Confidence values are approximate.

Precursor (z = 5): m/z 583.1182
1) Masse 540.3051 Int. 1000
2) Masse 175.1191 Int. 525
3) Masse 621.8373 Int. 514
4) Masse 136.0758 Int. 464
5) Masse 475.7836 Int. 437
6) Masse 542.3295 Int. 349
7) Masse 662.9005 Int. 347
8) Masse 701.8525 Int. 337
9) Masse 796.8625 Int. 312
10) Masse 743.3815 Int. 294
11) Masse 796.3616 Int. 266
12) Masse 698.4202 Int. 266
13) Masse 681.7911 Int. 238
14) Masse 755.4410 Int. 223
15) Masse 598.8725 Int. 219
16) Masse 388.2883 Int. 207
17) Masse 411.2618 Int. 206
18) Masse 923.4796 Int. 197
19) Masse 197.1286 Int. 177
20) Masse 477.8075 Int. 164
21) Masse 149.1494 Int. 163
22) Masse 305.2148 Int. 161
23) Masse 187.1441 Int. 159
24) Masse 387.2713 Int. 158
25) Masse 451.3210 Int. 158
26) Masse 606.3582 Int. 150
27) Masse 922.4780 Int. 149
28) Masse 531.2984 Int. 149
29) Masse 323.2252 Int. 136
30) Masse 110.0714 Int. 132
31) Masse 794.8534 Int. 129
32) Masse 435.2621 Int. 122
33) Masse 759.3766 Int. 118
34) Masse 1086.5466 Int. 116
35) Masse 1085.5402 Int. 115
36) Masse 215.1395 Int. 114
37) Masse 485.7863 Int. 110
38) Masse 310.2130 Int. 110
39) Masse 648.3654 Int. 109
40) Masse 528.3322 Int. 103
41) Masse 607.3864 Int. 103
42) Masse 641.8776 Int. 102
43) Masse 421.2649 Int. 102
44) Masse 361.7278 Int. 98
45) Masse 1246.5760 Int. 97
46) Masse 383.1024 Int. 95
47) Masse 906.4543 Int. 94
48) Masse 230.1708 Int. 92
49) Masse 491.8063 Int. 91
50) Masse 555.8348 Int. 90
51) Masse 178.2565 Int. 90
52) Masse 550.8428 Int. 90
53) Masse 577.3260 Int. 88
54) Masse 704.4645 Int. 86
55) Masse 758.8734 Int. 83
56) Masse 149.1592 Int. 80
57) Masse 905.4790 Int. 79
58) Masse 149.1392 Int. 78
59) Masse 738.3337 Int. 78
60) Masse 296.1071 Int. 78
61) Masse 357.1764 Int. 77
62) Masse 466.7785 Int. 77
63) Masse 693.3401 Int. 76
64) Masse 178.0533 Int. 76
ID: LTGIK[+304.2071]HELQANC[+57.0215]YEEVK[+304.2071]DR (prob. 0.99)
Mods: a TMTpro tag on K5, carbamidomethylation on C12 and a TMTpro tag on K17; Formula: C114[13C]14H209N31[15N]4O39S; Matched intensity: 57%; Cleavages seen: 13 of 18; Taxon: Mus musculus
Annotated peaks: 110.0714 imm(H), 136.0758 imm(Y), 175.1191 y1, 187.1441 a2, 197.1286 b2-H2O, 215.1395 b2, 305.2148 tag ion, 361.7278 y3++, 411.2618 y4++, 466.7785 y5-H2O++, 475.7836 y5++, 477.8075 b6++, 531.2984 y6-H2O++, 540.3051 y6++, 542.3295 b7++, 598.8725 b8++, 621.8373 y7++, 662.9005 b9++, 693.3401 y8-NH3++, 698.4202 b10++, 701.8525 y8++, 704.4645 int TGIK[+304.2071], 755.4410 b11++, 758.8734 y9++, 759.3766 y9++ 13C, 906.4543 y12-NH3++

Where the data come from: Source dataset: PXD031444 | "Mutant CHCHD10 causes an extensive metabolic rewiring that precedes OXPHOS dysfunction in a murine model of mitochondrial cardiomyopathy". Source organism: Mus musculus. Sample details: material: heart. enzyme=trypsin. The fragmentation method was HCD, and the measurements were made on Orbitrap Fusion Lumos.